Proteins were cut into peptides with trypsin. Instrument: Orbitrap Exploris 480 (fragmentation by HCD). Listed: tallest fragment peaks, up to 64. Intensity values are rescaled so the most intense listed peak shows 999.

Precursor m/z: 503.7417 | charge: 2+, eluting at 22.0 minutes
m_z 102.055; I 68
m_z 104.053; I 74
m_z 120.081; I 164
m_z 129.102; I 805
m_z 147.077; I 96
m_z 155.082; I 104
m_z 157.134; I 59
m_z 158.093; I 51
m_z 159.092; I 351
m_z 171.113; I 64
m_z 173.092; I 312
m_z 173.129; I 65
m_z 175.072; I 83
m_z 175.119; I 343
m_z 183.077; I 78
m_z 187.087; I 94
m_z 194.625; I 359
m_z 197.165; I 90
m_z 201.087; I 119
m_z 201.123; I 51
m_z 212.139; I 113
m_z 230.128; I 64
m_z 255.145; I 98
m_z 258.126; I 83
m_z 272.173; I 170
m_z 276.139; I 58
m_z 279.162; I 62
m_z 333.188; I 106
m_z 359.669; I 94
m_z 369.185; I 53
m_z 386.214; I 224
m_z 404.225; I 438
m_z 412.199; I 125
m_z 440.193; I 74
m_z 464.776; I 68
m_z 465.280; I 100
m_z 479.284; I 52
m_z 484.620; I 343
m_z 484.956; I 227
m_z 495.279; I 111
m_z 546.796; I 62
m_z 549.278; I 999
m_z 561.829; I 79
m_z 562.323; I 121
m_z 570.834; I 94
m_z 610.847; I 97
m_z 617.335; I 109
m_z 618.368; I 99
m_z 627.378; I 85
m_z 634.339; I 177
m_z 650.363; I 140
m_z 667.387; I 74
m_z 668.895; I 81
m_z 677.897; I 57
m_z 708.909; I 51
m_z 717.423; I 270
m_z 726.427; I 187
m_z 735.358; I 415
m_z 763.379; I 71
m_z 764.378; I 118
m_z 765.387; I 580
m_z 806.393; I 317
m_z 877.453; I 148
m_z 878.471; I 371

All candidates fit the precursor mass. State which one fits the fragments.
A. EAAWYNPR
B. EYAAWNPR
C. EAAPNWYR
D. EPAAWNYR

Selected: A, EAAWYNPR. Matched b and y fragment ions: 7 for A, 3 for B, 4 for C and 1 for D.

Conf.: almost certain, 99%
Labelled peaks: y4 (549.278) | y5 (735.358) | immonium W (159.092) | y1 (175.119) | y6 (806.393) | a2 (173.092) | y3 (386.214) | y2 (272.173) | b2 (201.087) | y2-NH3 (255.145) | y5-NH3++ (359.669) | b2-H2O (183.077) | b4-H2O (440.193) | a1 (102.055) | y3-NH3 (369.185) | y1-NH3 (158.093)
Probably co-isolated: SSLKSKLEMVAASR (3+), giving b2 (175.072) | y3 (333.188) | y4 (404.225) | y6 (634.339) | y7 (763.379)